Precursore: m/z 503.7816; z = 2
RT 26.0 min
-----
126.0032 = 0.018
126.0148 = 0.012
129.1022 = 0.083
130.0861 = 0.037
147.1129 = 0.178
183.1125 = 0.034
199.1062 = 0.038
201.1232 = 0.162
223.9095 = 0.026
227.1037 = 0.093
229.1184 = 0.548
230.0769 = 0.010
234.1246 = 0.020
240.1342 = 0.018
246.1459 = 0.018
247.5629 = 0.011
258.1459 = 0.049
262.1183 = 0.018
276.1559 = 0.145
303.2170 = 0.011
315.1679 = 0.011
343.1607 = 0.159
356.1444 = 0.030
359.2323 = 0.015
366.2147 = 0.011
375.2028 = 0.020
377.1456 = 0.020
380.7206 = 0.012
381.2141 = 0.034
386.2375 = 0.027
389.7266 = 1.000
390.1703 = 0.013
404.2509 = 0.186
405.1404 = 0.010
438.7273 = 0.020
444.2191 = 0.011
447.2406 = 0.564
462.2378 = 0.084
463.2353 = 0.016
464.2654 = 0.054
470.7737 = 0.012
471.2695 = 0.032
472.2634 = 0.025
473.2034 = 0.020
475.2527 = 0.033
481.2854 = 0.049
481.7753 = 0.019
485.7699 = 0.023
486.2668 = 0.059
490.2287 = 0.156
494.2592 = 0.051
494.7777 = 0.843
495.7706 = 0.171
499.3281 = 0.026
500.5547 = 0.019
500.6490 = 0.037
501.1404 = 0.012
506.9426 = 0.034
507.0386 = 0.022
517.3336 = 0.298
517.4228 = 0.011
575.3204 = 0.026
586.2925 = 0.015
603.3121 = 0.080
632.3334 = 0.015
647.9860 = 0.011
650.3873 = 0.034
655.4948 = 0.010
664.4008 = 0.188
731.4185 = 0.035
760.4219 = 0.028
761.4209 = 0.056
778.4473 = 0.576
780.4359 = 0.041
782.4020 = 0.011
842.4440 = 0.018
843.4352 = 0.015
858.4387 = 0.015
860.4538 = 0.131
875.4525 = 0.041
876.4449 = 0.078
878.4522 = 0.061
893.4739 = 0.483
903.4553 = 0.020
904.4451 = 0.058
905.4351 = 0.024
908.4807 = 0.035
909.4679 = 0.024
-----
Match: IDNFLKEK (confidence 99%)
Mods: none; Molecular formula: C46H75N11O14; Calculated mass: 1005.5495 Da; Precursor error: -0.8 ppm; Share of listed intensity explained: 81%; Bonds covered: 7 of 7; Neutral mass: 1005.549 Da; Order not fixed by the main ion series: none
Annotated peaks: 389.7266 [y6++]; 494.7777 [parent-H2O++]; 778.4473 [y6+]; 447.2406 [y7++]; 229.1184 [b2+]; 893.4739 [y7+]; 517.3336 [y4+]; 664.4008 [y5+]; 404.2509 [y3+]; 147.1129 [y1+]; 201.1232 [a2+]; 343.1607 [b3+]; 490.2287 [b4+]; 276.1559 [y2+]; 860.4538 [b7+]; 462.2378 [a4+]; 129.1022 [y1-H2O+]; 603.3121 [b5+]; 876.4449 [y7-NH3+]; 761.4209 [y6-NH3+]; 258.1459 [y2-H2O+]; 130.0861 [y1-NH3+]; 381.2141 [y6-NH3++]; 386.2375 [y3-H2O+]; 575.3204 [a5+]; 499.3281 [y4-H2O+]; 375.2028 [internal NFL]; 438.7273 [y7-NH3++]; 234.1246 [internal NF-CO]; 377.1456 [internal DNF]; 473.2034 [b4-NH3+]; 262.1183 [internal NF]; 842.4440 [b7-H2O+]; 586.2925 [b5-NH3+]; 380.7206 [y6-H2O++]; 315.1679 [a3+]; 230.0769 [internal DN]

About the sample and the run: Sample details: run type: standard. Fragmented using HCD. The peptides are synthetic standards.